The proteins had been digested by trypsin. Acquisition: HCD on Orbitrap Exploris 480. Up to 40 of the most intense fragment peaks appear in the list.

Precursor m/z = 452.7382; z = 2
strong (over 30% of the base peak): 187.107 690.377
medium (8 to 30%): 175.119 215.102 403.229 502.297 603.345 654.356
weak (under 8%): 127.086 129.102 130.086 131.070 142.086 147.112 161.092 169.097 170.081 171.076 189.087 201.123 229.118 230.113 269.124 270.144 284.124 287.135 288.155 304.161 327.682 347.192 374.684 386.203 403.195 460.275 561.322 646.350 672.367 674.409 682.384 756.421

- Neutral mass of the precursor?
  903.462 Da, obtained as 2 × (m/z − 1.00728).

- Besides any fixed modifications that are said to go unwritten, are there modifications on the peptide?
  No, none.

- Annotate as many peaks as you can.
  175.119: y1 | 304.161: y2 | 403.229: y3 | 502.297: y4 | 603.345: y5 | 690.377: y6 | 215.102: b2 | 287.135: y2-NH3 | 386.203: y3-NH3 | 672.367: y6-H2O | 284.124: b3-H2O | 187.107: a2 | 161.092: internal ST-CO | 171.076: internal ST-H2O | 189.087: internal ST | 201.123: internal TV | 229.118: internal VE | 270.144: internal VST-H2O | 288.155: internal VST

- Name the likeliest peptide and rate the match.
  DVSTVVER
Reliability: very high

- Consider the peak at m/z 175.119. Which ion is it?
  m/z 175.119 is assigned as y1, that is, the last residue (R), charge 1+.

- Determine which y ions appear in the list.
  y1, y2, y3, y4, y5 and y6.

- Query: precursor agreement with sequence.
  -4.8 ppm, based on a calculated m/z of 452.7404.

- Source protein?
  non-specific serine/threonine protein kinase (AXG93_1762s1220, A0A176WAL4), residues 478 to 485; the same sequence is also encoded elsewhere (other genes: 1).